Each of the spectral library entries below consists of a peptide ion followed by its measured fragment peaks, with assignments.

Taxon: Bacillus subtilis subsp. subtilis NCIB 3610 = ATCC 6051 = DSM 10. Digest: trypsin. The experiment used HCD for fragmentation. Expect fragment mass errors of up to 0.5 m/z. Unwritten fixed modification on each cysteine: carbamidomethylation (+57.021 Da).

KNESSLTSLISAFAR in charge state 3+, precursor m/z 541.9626
201.0 48
209.1 7
215.0 8 a2
217.1 7
226.0 11 b2-NH3
227.2 25
229.2 18
241.2 11
242.2 7
243.1 13 b2
244.0 13
245.0 8
254.2 11
259.1 10
261.0 9
265.2 7
269.1 8
270.0 7
276.1 8 y5 2+
284.1 14
286.1 9
290.2 14
296.2 11
298.1 10
300.1 10
301.1 12
302.1 7
312.2 9
314.2 50
315.2 8
316.1 29
317.1 7
318.1 10
330.0 9
338.1 7
342.1 66
343.0 7
344.1 9 a3
356.1 10
358.1 13
366.1 7
367.2 9
370.2 7
372.1 47 b3
373.0 8 b3 13C
381.1 11
382.2 7
383.1 9
384.1 17
385.1 10
393.1 17 y3
394.1 9
395.2 10
396.1 12
397.3 8
399.2 15
401.2 31
406.3 16
407.1 11
409.2 13
411.2 19
413.2 20
414.2 7
415.2 17
419.2 8
423.1 12
425.1 9
427.1 20
429.1 100
439.2 8
443.2 12
448.9 16
453.3 8
455.1 7
457.2 11
462.9 9
464.2 24 y4
471.2 14
496.1 7
497.1 15
499.3 9
507.3 7
509.2 9
514.2 47
524.2 32
525.2 20
533.1 11
546.2 10 b5
551.2 91 y5
552.3 21 y5 13C
619.3 7
652.2 10
659.0 7
664.3 38 y6
665.5 16 y6 13C
777.5 10 y7
829.4 19 b8-H2O
847.4 15 b8
864.3 10
960.4 16 b9
Confidence: 99%